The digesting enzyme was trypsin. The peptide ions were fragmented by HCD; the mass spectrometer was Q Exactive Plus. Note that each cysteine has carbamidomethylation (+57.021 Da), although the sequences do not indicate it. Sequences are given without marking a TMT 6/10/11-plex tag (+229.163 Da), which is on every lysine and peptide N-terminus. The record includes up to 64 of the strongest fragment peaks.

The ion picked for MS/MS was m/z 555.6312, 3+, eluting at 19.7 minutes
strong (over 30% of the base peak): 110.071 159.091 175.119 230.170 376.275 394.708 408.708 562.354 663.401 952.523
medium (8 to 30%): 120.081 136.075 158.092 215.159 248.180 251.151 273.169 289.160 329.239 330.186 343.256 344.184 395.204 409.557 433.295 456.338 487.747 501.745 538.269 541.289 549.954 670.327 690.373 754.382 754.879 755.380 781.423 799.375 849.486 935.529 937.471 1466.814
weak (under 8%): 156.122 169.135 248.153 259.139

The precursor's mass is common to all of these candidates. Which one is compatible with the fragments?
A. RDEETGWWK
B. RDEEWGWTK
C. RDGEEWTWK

Answer: C
How many b and y ions match? 3 for A, 4 for B and 8 for C.

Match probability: 99%
Peak annotations: 159.091 immonium W, 376.275 y1, 230.170 tag ion, 562.354 y2, 408.708 b5++, 663.401 y3, 799.375 b5-NH3, 541.289 b3-NH3, 501.745 b6++, 344.184 b4++, 251.151 b2++, 849.486 y4, 549.954 parent-NH3+++, 273.169 y2-NH3++